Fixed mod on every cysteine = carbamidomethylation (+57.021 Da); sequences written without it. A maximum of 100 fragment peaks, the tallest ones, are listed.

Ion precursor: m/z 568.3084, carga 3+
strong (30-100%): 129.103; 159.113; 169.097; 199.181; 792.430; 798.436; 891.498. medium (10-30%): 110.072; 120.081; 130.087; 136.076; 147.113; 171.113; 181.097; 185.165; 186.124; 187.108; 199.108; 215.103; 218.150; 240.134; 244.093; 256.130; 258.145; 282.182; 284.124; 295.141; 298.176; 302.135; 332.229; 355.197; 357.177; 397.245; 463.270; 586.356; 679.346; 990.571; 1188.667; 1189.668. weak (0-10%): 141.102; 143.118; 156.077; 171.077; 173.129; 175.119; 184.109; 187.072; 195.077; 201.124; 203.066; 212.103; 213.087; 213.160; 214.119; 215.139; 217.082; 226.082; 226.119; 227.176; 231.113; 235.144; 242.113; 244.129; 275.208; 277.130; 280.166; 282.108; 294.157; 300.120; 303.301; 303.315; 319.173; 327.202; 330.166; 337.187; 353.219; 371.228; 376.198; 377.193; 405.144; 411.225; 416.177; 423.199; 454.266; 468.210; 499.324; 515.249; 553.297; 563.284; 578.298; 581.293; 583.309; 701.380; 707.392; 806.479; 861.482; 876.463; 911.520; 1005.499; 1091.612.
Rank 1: VN(deam)SVNPTVVLTDMGKK
Probability correct: 0.95
Chemical formula: C73H127N19O25S
Explained intensity: 38%
Backbone bonds with an ion: 13 of 15
Protein's organism: Mus musculus
Order not shown by the fragments: V1-N2, V4-N5
Peak identities: y1-H2O at 129.10, y1-NH3 at 130.09, y1 at 147.11, a2 at 187.11, b2 at 215.10, y2 at 275.21, int PTV-H2O at 280.17, b3-H2O at 284.12, int PTV at 298.18, b3 at 302.14, int LTD at 330.17, y3 at 332.23, int PTVV at 397.25, int TDMG at 405.14, int N(deam)SVN at 416.18, y4 at 463.27, b5 at 515.25, y5 at 578.30, y6 at 679.35, y7 at 792.43, y8 at 891.50, y9 at 990.57, y10 at 1091.61, y11 at 1188.67, y11 M+1 at 1189.67

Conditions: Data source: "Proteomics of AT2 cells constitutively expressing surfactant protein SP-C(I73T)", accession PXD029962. The sample under study is from Mus musculus. Conditions of this sample: strain: C57BL/6J; material: isolated lung alveolar type 2 cells; genotype: wild type (WT/CreERT). Digestion enzyme: trypsin. Instrument: Q Exactive HF; fragmentation: HCD.